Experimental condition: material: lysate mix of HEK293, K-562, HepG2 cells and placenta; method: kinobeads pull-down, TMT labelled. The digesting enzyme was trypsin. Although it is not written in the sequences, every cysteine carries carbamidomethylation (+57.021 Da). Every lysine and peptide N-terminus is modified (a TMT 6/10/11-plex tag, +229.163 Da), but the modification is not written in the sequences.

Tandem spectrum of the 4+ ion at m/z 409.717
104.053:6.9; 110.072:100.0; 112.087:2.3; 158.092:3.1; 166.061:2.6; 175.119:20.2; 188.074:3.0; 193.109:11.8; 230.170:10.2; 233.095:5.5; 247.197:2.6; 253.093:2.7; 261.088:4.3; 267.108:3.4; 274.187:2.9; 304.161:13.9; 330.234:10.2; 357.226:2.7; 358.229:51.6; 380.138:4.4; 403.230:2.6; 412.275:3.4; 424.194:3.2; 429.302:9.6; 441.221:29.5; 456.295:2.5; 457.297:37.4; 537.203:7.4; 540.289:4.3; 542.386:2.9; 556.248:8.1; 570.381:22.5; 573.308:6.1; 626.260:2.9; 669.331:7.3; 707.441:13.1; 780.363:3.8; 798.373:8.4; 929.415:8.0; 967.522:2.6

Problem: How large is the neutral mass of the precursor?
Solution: The m/z less the proton mass (1.00728), all multiplied by 4, is 1634.839 Da.

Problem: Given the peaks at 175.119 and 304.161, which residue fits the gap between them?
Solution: With a residue mass of 129.043, glutamate (E) matches the gap of 129.042.

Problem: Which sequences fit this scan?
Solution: QVIHMELDHER
ID confidence: 0.99

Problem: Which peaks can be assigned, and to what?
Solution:
imm(M) 104.053
imm(H) 110.072
imm(R-NH3) 112.087
y1-NH3 158.092
y1 175.119
cleaved tag 230.170
int(ME-CO) 233.095
int(DH) 253.093
int(ME) 261.088
int(HE) 267.108
y2 304.161
a1 330.234
b1 358.229
y3-NH3 424.194
a2 429.302
y3 441.221
b2 457.297
a3 542.386
y4 556.248
b3 570.381
y5 669.331
b4 707.441
y6-H2O 780.363
y6 798.373
y7 929.415
b6 967.522

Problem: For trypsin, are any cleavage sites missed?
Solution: Count: 0.

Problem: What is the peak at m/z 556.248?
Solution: The signal at m/z 556.248 is annotated y4: the last 4 residues (DHER), charge 1+.